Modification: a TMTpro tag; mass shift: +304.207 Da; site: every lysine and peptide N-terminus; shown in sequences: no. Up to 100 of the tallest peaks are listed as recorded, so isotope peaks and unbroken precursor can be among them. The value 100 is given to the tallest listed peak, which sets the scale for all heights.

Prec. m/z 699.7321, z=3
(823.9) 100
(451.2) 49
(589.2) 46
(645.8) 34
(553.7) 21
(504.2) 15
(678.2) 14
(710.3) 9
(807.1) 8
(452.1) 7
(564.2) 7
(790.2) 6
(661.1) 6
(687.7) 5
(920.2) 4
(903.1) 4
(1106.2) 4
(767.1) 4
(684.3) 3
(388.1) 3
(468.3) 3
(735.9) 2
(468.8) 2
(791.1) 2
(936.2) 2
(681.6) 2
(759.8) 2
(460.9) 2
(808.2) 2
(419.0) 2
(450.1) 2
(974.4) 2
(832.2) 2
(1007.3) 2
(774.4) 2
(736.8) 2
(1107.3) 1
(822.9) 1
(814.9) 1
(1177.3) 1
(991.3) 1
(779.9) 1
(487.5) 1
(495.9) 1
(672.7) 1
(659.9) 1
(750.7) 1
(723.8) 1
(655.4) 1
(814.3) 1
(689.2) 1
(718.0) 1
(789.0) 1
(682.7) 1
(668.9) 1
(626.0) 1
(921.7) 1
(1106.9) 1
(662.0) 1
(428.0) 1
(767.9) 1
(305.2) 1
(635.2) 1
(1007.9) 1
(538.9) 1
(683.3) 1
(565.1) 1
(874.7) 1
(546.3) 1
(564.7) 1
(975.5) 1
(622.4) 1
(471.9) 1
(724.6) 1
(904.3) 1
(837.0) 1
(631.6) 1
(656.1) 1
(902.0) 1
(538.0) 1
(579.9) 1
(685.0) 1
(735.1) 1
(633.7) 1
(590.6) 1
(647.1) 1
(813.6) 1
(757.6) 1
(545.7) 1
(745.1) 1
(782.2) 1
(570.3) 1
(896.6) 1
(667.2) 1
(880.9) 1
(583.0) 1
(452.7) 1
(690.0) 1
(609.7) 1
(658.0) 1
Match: GM[+15.9949]EQAVAVAIENLK 99%
Modified residues: oxidation on M2 | Formula: C79[13C]14H159N19[15N]4O28S | Calculated monoisotopic mass: 2096.1797 Da | Mass error: -2.5 ppm | Share of listed intensity explained: 77% | Cleavages seen: 7 of 13
Annotation: 451.2: y1; 564.2: y2; 678.2: y3; 807.1: y4; 920.2: y5; 504.2: b7^2+; 1106.2: b8; 553.7: b8^2+; 589.2: b9^2+; 645.8: b10^2+; 710.3: b11^2+; 767.1: b12^2+; 823.9: b13^2+; 661.1: y3-17; 790.2: y4-17; 452.1: y1 13C; 662.0: y3-17 13C; 791.1: y4-17 13C; 808.2: y4 13C

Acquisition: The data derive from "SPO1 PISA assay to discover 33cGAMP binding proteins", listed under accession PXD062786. The sample was prepared from Bacillus phage SPO1. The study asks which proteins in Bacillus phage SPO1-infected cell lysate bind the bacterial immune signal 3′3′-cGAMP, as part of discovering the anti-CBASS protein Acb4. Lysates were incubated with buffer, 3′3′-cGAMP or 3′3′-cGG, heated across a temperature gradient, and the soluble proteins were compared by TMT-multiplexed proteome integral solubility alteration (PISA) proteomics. Conditions of this sample: material: phage-infected cell lysate; extract: soluble protein after heat treatment (PISA); multiplexed conditions: buffer control, 3′3′-cGAMP 200 µM, 3′3′-cGG 200 µM; heat gradient 48–58 °C. Cleavage enzyme: trypsin. Data were collected with CID fragmentation on Orbitrap Eclipse. Fragment masses are of low resolution, good to about 0.5 m/z.